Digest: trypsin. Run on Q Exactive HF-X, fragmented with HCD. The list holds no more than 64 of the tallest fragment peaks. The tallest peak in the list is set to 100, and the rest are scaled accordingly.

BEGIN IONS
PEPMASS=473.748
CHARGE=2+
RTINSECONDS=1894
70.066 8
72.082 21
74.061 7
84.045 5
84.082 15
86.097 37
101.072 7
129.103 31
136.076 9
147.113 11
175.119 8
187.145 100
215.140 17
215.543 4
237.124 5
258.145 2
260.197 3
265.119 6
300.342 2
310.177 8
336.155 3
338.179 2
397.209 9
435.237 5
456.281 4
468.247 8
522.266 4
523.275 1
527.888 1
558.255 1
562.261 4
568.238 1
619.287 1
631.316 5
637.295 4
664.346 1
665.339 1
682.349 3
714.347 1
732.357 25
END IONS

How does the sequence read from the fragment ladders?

From precursor m/z 473.748 and charge 2+, the neutral mass comes to 945.481 Da.

y series (read from the C-terminus; start 19.018, water plus a proton):
y1 147.113: +128.095 = K
y2 310.177: +163.064 = Y
y3 397.209: +87.032 = S
y4 468.247: +71.038 = A
y5 631.316: +163.069 = Y
y6 732.357: +101.041 = T
The gap from the last y ion to the whole peptide (MH+) is 214.13, which corresponds to a gap (could be L/I + T, in either order)

From these steps alone: [214.13]TYASYK.

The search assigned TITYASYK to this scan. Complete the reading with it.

- TI: calculated 214.132, observed 214.13
The peptide's calculated mass is 945.481 Da.

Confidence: almost certain, 99%
Fragment annotation: 187.15 -> a2, 86.10 -> imm L/I, 129.10 -> y1-H2O, 732.36 -> y6, 215.14 -> b2, 84.08 -> imm K-NH3, 147.11 -> y1, 136.08 -> imm Y, 397.21 -> y3, 468.25 -> y4, 310.18 -> y2, 74.06 -> a1, 265.12 -> int. TY, 237.12 -> int. TY-CO, 631.32 -> y5, 336.16 -> int. TYA, 714.35 -> y6-H2O